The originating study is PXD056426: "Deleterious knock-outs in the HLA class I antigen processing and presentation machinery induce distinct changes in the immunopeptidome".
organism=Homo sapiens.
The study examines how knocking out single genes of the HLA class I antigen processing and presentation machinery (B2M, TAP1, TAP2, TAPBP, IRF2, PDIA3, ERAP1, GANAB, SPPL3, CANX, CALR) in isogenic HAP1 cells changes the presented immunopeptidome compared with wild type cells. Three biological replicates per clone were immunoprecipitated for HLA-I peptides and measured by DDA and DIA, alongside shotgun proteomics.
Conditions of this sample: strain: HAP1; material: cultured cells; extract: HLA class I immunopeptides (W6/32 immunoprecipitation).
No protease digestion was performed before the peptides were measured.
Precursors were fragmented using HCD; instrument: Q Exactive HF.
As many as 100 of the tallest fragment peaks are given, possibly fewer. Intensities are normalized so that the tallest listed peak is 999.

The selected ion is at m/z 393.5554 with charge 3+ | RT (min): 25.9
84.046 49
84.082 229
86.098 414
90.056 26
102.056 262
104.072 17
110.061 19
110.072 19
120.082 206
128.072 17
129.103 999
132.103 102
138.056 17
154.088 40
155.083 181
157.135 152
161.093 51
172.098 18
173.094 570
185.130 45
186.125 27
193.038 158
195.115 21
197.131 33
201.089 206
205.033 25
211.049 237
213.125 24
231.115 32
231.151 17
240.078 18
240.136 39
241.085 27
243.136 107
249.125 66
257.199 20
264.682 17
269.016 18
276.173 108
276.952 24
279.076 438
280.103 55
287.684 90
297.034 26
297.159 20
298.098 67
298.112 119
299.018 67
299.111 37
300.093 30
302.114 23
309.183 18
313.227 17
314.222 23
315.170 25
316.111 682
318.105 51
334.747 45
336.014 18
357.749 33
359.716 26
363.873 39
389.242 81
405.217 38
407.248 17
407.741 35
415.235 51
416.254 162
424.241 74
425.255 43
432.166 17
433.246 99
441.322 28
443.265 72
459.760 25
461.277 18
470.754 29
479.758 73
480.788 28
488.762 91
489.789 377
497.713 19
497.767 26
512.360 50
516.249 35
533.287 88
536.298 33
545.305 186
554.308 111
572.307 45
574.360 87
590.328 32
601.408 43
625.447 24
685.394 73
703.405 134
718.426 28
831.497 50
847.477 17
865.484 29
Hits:
1. AEFKEGKKEL (prob. 99%)
PTMs: none | Molecular formula: C53H87N13O17 | Monoisotopic mass: 1177.6343 Da | Intensity explained: 42% | Bonds covered: 8 of 9 | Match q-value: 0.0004 | Protein's organism: Homo sapiens | Measured neutral mass: 1177.644 Da | Order taken from the database: G6-K7
What each peak is: E-18 immonium 84.046, K-17 immonium 84.082, L/I immonium 86.098, E immonium 102.056, F immonium 120.082, y1 132.103, a2 173.094, b2 201.089, y2-18 243.136, y5^2 287.684, internal KEG-18 297.159, internal GKK 314.222, internal KEG 315.170, y3 389.242, internal EFK 405.217, y7-18^2 407.248, y7-17^2 407.741, y7^2 416.254, internal KEGK 443.265, b8^2 459.760, y8-18^2 480.788, y8^2 489.789, y9-18^2 545.305, y9^2 554.308, y5 574.360, y6-18 685.394, y6 703.405, y7 831.497